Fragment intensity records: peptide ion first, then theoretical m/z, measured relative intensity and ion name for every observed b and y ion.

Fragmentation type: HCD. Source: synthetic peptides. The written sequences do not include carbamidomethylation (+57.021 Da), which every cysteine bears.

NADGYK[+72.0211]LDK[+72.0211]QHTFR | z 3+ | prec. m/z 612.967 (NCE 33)
175.119 | 527 = y_1
186.087 | 544 = b_2
301.114 | 89 = b_3
322.187 | 373 = y_2
358.136 | 34 = b_4
423.235 | 423 = y_3
444.738 | 179 = y_6++
502.251 | 306 = y_7++
558.793 | 517 = y_8++
560.294 | 558 = y_4
658.852 | 668 = y_9++
688.353 | 399 = y_5
740.383 | 158 = y_10++
768.894 | 266 = y_11++
826.407 | 259 = y_12++
831.892 | 15 = b_13++
861.926 | 37 = y_13++
888.469 | 533 = y_6
1003.496 | 1000 = y_7
1116.580 | 972 = y_8
1316.696 | 235 = y_9

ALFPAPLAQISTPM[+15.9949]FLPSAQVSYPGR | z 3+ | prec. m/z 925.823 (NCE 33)
175.119 | 64 = y_1
185.128 | 75 = b_2
329.193 | 154 = y_3
332.197 | 46 = b_3
492.257 | 37 = y_4
500.287 | 34 = b_5
531.272 | 71 = y_10++
579.289 | 120 = y_5
678.357 | 40 = y_6
783.393 | 44 = y_14++
806.416 | 58 = y_7
877.433 | 52 = y_16++
877.453 | 52 = y_8
909.519 | 41 = b_9
964.485 | 87 = y_9
1061.537 | 1000 = y_10
1174.621 | 68 = y_11
1321.690 | 53 = y_12
1565.778 | 36 = y_14

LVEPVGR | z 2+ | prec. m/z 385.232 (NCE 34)
175.119 | 492 = y_1
213.160 | 221 = b_2
214.634 | 88 = y_4++
232.140 | 216 = y_2
331.209 | 108 = y_3
342.202 | 8 = b_3
428.262 | 1000 = y_4
557.304 | 548 = y_5
656.373 | 180 = y_6

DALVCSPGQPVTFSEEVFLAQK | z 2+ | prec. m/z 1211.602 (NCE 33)
147.113 | 262 = y_1
187.071 | 497 = b_2
300.155 | 1000 = b_3
346.208 | 327 = y_3
399.224 | 407 = b_4
459.293 | 247 = y_4
1494.784 | 660 = y_13

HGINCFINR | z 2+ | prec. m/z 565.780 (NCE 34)
175.119 | 195 = y_1
195.088 | 444 = b_2
289.162 | 54 = y_2
308.172 | 103 = b_3
402.246 | 43 = y_3
422.215 | 42 = b_4
549.314 | 58 = y_4
582.245 | 36 = b_5
709.345 | 96 = y_5
823.388 | 368 = y_6
842.398 | 29 = b_7
936.472 | 321 = y_7
956.441 | 18 = b_8
993.493 | 1000 = y_8

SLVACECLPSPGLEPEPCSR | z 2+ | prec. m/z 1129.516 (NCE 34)
175.119 | 1000 = y_1
201.123 | 166 = b_2
660.302 | 99 = b_6
944.405 | 26 = y_16++
987.456 | 38 = y_8
1030.470 | 95 = b_9
1044.478 | 26 = y_9
1086.000 | 97 = y_19++
1271.576 | 28 = b_12
1325.615 | 336 = y_12
1438.699 | 396 = y_13

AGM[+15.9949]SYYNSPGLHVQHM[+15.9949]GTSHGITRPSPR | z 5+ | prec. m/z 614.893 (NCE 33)
129.066 | 46 = b_2
175.119 | 117 = y_1
272.172 | 51 = y_2
276.101 | 147 = b_3
363.133 | 39 = b_4
442.259 | 36 = y_8++
471.574 | 39 = y_13+++
517.260 | 84 = y_14+++
592.969 | 53 = y_16+++
633.339 | 260 = y_12++
638.655 | 96 = y_17+++
676.350 | 42 = y_18+++
695.357 | 174 = y_19+++
706.857 | 113 = y_13++
727.708 | 1000 = y_20+++
756.719 | 270 = y_21+++
775.386 | 68 = y_14++
794.733 | 294 = y_22+++
839.416 | 226 = y_15++
849.087 | 164 = y_23+++
888.950 | 126 = y_16++
957.479 | 59 = y_17++

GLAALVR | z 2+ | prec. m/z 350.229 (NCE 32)
171.113 | 342 = b_2
175.119 | 121 = y_1
229.658 | 8 = y_4++
242.150 | 96 = b_3
265.176 | 23 = y_5++
274.187 | 68 = y_2
313.187 | 23 = b_4
387.271 | 214 = y_3
426.271 | 5 = b_5
458.309 | 337 = y_4
525.340 | 3 = b_6
529.346 | 1000 = y_5

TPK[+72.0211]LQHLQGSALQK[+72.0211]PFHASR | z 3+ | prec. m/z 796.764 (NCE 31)
175.119 | 655 = y_1
199.108 | 288 = b_2
200.116 | 113 = b_3++
235.627 | 8 = y_4++
262.151 | 127 = y_2
309.161 | 64 = y_5++
333.188 | 33 = y_3
357.688 | 159 = y_6++
389.216 | 69 = b_6++
399.224 | 179 = b_3
445.758 | 54 = b_7++
457.746 | 133 = y_7++
470.247 | 66 = y_4
509.788 | 19 = b_8++
512.308 | 38 = b_4
538.298 | 41 = b_9++
578.317 | 89 = y_9++
581.814 | 472 = b_10++
617.333 | 68 = b_11++
685.862 | 89 = y_12++
714.368 | 1000 = y_6
737.904 | 36 = b_13++
749.892 | 114 = y_13++
777.425 | 8 = b_6
806.434 | 53 = y_14++
837.962 | 33 = b_14++
886.489 | 87 = b_15++
890.509 | 47 = b_7
914.484 | 246 = y_7
995.534 | 34 = y_17++
1018.568 | 62 = b_8
1042.543 | 200 = y_8
1107.587 | 69 = b_19++
1155.627 | 33 = y_9
1162.621 | 633 = b_10
1233.659 | 124 = b_11
1346.743 | 160 = b_12
1474.801 | 17 = b_13
1498.776 | 61 = y_13

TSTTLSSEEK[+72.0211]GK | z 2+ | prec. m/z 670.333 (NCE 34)
147.113 | 158 = y_1
189.087 | 30 = b_2
204.134 | 50 = y_2
404.250 | 27 = y_3
576.293 | 1000 = y_10++
749.368 | 29 = y_6
836.400 | 130 = y_7
949.484 | 65 = y_8
1050.531 | 380 = y_9
1136.532 | 41 = b_10
1151.579 | 57 = y_10